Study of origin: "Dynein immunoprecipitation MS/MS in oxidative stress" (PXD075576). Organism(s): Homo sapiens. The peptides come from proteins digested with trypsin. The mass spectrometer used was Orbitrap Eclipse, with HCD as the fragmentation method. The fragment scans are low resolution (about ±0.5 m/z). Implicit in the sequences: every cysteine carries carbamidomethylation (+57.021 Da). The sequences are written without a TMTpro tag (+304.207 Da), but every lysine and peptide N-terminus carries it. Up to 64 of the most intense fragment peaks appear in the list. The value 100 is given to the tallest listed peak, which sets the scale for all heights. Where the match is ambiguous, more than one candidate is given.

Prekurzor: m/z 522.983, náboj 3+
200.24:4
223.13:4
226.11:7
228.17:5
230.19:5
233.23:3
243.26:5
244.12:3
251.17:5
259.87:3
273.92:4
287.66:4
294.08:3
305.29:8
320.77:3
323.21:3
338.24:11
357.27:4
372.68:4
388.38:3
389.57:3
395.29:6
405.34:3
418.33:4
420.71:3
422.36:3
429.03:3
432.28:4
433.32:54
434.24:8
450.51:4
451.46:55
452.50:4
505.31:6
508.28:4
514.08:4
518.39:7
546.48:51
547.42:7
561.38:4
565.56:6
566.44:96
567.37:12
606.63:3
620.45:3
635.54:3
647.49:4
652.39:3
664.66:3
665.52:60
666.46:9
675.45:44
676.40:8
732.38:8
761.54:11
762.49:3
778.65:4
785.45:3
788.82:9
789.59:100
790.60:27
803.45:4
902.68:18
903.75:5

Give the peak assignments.
- 451.46: y1 +K
- 566.44: y2 +D
- 665.52: y3 +V
- 778.65: y4 +I
- 433.32: b1 +Q
- 546.48: b2 +I
- 675.45: b3 +E
- 338.24: b3++
- 789.59: b4 +N
- 395.29: b4++
- 902.68: b5 +I
- 405.34: a1
- 761.54: y4-NH3 or a4
- 434.24: b1 13C
- 452.50: y1 13C
- 547.42: b2 13C
- 567.37: y2 13C
- 666.46: y3 13C
- 676.40: b3 13C
- 790.60: b4 13C
- 903.75: b5 13C

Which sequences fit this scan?
QIENIVDK, probability 99%